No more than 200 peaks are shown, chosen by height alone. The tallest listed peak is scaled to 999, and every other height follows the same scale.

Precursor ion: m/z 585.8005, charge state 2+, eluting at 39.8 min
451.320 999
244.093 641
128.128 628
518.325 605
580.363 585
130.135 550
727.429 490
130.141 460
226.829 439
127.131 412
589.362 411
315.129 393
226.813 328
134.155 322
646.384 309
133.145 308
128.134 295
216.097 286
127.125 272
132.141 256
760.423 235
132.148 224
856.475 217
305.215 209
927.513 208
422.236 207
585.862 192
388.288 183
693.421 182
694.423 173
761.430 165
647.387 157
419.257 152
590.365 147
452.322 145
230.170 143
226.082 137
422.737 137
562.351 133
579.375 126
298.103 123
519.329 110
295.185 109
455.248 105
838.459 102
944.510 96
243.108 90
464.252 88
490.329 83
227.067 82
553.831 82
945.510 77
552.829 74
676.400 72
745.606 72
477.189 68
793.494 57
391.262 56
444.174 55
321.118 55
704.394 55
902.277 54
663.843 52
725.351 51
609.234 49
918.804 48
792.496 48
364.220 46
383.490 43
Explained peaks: reporter = 127.13 | reporter = 127.13 | reporter = 128.13 | reporter = 128.13 | reporter = 130.14 | reporter = 130.14 | reporter = 132.14 | reporter = 132.15 | reporter = 133.15 | reporter = 134.16 | a2 = 216.10 | b2-H2O = 226.08 | b2-NH3 = 227.07 | b2 = 244.09 | b3-NH3 = 298.10 | whole tag = 305.22 | b3 = 315.13 | b4 = 444.17 | y1 = 451.32 | y1 isotope = 452.32 | y5-H2O++ = 455.25 | y5++ = 464.25 | y2-H2O = 562.35 | y2 = 580.36 | y3 = 727.43 | y4-H2O = 838.46 | y4 = 856.48 | y5 = 927.51
First choice: NEAEFEK(tmtpro)
Match probability: 99%
Alternative assignments: none close
PTMs: a TMTpro tag on K7; Formula: C45[13C]7H80N10[15N]2O18; Precursor mass error: -2.1 ppm; Matched intensity: 60%; Source protein: DUF4375 domain-containing protein (Bd1651, Q6MMH9); Protein's organism: Bdellovibrio bacteriovorus

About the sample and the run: Digestion was done with trypsin. Instrument | Orbitrap Fusion Lumos.